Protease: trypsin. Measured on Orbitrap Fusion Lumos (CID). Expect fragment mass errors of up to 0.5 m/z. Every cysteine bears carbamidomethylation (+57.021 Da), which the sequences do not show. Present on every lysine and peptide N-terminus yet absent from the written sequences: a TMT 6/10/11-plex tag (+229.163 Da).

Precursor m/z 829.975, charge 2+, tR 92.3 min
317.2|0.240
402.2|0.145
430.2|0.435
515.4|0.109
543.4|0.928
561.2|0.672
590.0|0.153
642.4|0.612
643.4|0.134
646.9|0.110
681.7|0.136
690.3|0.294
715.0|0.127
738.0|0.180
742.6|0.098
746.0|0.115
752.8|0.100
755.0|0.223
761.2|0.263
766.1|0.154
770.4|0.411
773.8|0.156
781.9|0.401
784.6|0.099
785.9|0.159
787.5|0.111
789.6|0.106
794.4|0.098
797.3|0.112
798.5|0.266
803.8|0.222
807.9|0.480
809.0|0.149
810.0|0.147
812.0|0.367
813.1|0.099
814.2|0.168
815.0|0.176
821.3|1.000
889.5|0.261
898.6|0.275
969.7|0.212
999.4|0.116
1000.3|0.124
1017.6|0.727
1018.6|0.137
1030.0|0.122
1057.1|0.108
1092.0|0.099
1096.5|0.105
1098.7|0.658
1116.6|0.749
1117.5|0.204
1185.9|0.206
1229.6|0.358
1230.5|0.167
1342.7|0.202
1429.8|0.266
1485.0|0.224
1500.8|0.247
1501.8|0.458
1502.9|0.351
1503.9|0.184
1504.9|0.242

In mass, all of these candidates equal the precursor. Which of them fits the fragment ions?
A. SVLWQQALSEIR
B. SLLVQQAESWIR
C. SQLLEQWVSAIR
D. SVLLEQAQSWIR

The answer is B.

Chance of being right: 0.99
Fragment matches: 561.2 (y4) | 690.3 (y5) | 761.2 (y6) | 889.5 (y7) | 1017.6 (y8) | 1116.6 (y9) | 1229.6 (y10) | 1342.7 (y11) | 317.2 (b1) | 430.2 (b2) | 543.4 (b3) | 642.4 (b4) | 770.4 (b5) | 898.6 (b6) | 969.7 (b7) | 1098.7 (b8) | 1485.0 (b11) | 999.4 (y8-H2O) | 402.2 (a2) | 515.4 (a3) | 742.6 (a5) | 821.3 (parent-H2O 2+) | 643.4 (b4 iso1) | 1018.6 (y8 iso1) | 1117.5 (y9 iso1) | 1230.5 (y10 iso1)